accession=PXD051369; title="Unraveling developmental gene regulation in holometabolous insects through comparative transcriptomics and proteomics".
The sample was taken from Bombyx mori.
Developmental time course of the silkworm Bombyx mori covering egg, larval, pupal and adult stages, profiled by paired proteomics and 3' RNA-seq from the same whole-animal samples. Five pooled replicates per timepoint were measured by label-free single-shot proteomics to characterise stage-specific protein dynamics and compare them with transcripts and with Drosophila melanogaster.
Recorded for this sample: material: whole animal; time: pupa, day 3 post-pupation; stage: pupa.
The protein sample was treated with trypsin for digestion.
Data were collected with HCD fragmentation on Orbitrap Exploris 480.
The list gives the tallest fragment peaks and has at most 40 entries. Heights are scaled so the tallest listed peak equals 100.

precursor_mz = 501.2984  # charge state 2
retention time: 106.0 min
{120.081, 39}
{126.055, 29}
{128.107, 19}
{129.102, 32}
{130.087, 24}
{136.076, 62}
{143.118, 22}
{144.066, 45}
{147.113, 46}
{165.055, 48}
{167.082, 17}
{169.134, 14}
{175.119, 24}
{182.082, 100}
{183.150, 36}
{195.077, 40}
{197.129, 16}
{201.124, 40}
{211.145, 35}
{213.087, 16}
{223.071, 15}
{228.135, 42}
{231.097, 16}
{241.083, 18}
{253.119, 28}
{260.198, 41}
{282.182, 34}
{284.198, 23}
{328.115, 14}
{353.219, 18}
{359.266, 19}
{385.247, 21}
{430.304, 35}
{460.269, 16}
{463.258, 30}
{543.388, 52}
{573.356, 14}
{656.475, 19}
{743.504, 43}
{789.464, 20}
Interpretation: (ac)-ESSILAVLK (prob. 70%) / something else (prob. 30%)
Neutral mass: 1000.582 Da
Matched peaks: y1 at 147.113, y2 at 260.198, y3 at 359.266, y4 at 430.304, y5 at 543.388, y6 at 656.475, y7 at 743.504, y1-H2O at 129.102, y1-NH3 at 130.087, b2-H2O at 241.083, b3-H2O at 328.115, a1 at 144.066, a2 at 231.097, internal LAV at 284.198, internal SILA at 385.247